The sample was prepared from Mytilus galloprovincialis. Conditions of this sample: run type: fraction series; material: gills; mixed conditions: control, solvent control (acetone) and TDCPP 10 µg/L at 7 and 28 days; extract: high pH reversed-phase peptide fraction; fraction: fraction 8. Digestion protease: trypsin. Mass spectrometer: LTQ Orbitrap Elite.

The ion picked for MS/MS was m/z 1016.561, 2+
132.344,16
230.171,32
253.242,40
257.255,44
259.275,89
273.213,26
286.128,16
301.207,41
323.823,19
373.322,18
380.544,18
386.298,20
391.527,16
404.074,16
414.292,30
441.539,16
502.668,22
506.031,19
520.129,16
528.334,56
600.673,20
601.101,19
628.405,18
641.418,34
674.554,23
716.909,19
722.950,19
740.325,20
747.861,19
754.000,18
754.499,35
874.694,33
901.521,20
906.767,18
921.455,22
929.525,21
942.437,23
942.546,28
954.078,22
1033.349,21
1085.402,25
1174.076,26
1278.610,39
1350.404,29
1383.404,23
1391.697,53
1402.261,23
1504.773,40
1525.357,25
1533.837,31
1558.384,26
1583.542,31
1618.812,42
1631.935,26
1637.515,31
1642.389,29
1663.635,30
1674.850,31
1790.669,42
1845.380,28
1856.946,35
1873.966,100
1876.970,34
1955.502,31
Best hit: [+229.1629]-ALNLLTQQGFSNVNGGR[+14.0157]
Reliability: less likely, 35%
Not ruled out: something else, more likely than not, 65%
Marked peaks: b3 = 528.33, y13 = 1391.70, y15 = 1618.81, b1 = 301.21, y14 = 1504.77, y12 = 1278.61, b5 = 754.50, b4 = 641.42, whole tag = 230.17, b2 = 414.29, a1 = 273.21, y9 = 921.46, a2 = 386.30